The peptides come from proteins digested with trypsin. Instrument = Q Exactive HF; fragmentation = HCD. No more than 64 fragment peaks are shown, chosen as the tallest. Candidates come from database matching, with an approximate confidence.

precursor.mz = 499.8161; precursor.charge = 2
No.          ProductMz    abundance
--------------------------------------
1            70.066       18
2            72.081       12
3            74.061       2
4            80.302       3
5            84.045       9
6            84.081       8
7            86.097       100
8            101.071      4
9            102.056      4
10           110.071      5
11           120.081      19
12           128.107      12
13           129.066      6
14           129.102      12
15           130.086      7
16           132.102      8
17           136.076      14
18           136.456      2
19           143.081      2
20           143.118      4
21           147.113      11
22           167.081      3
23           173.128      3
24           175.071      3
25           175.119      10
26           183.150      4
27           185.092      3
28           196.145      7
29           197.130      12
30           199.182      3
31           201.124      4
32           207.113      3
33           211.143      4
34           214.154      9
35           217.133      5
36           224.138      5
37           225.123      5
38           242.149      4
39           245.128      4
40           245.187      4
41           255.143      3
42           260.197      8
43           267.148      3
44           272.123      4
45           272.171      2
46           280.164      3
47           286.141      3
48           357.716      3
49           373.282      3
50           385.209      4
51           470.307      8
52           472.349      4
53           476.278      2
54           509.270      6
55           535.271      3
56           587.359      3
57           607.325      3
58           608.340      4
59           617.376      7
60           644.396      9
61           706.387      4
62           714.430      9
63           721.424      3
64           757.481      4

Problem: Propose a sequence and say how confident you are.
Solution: QILGDVLLK
Probability correct: 99%

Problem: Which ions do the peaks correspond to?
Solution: 72.081 (imm(V)) | 84.045 (imm(Q-NH3)) | 84.081 (imm(K-NH3)) | 86.097 (imm(L/I)) | 101.071 (a1) | 129.102 (y1-H2O) | 130.086 (y1-NH3) | 147.113 (y1) | 214.154 (a2) | 224.138 (b2-H2O) | 225.123 (b2-NH3) | 242.149 (b2) | 260.197 (y2) | 272.123 (int GDV) | 373.282 (y3) | 385.209 (int LGDV) | 472.349 (y4) | 509.270 (b5-H2O) | 608.340 (b6-H2O) | 644.396 (y6) | 721.424 (b7-H2O) | 757.481 (y7)
Probable co-eluting peptide: GDLPFVVPR, 2+, precursor 500.28. Ions: 175.119 (y1) | 272.171 (y2) | 286.141 (b3) | 470.307 (y4) | 617.376 (y5) | 714.430 (y6)